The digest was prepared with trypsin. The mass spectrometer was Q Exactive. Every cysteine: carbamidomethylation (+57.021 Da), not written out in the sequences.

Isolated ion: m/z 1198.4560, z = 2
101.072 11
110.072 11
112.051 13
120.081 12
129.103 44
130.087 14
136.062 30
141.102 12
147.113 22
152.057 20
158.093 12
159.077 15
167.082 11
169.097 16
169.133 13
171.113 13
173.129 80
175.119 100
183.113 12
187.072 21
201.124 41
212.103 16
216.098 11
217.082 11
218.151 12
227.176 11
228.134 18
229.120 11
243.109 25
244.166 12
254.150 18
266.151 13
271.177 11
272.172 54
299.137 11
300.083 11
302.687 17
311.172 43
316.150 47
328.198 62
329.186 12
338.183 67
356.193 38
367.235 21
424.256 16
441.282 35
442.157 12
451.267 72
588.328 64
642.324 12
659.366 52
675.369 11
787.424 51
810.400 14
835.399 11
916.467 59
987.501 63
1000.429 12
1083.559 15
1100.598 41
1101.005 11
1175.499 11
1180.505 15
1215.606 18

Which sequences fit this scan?
SIDADS[Phospho]DS[Phospho]DDDLAEQAHLYR (prob. 0.98)

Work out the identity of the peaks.
175.119 is y1 | 338.183 is y2 | 451.267 is y3 | 588.328 is y4 | 659.366 is y5 | 787.424 is y6 | 916.467 is y7 | 987.501 is y8 | 1100.598 is y9 | 1215.606 is y10 | 201.124 is b2 | 316.150 is b3 | 158.093 is y1-NH3 | 1083.559 is y9-NH3 | 183.113 is b2-H2O | 173.129 is a2 | 159.077 is DA-CO internal | 187.072 is DA internal | 229.120 is ID internal | 101.072 is Q immonium | 110.072 is H immonium

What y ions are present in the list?
y1, y2, y3, y4, y5, y6, y7, y8, y9 and y10.

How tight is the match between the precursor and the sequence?
Theoretical m/z 1198.4518; mass error +3.5 ppm.